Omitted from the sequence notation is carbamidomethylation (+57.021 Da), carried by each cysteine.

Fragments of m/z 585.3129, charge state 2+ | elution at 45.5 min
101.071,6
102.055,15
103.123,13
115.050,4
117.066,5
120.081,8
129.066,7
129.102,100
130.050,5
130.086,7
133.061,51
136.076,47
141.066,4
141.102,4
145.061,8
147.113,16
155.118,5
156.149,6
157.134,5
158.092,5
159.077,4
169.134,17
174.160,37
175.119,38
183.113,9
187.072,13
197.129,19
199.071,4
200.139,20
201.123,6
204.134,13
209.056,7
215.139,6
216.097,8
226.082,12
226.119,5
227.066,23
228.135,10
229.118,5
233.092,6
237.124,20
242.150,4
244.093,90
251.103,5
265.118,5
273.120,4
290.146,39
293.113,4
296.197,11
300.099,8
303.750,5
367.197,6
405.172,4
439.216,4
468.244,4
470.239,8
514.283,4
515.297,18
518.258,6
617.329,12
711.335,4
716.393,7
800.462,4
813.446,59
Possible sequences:
1. DQIPVVLDDR (very strong)
Mods: none | Elemental formula: C50H84N14O18 | Monoisotopic mass: 1168.6088 Da | Error: +2.1 ppm | Matched intensity: 35% | Bond coverage: 8 of 9 | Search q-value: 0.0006 | Protein: Stretchin-Mlck, isoform R (Strn-Mlck, A1ZA73) | Residues the ladder does not order: D1-Q2
Peak annotations: {"Imm-Q": 101.071, "y1-NH3": 158.092, "y1": 175.119, "a2": 216.097, "b2-H2O": 226.082, "b2-NH3": 227.066, "b2": 244.093, "y2-NH3": 273.120, "y2": 290.146, "internal PVV": 296.197, "y3": 405.172, "y4": 518.258, "y5": 617.329, "y6": 716.393, "y7": 813.446}

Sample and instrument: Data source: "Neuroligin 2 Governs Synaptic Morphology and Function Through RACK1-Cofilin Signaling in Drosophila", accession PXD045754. The biological material was derived from Drosophila melanogaster. Recorded for this sample: extract: affinity pull-down. Proteins were digested with trypsin. Recorded with HCD fragmentation (instrument: Q Exactive).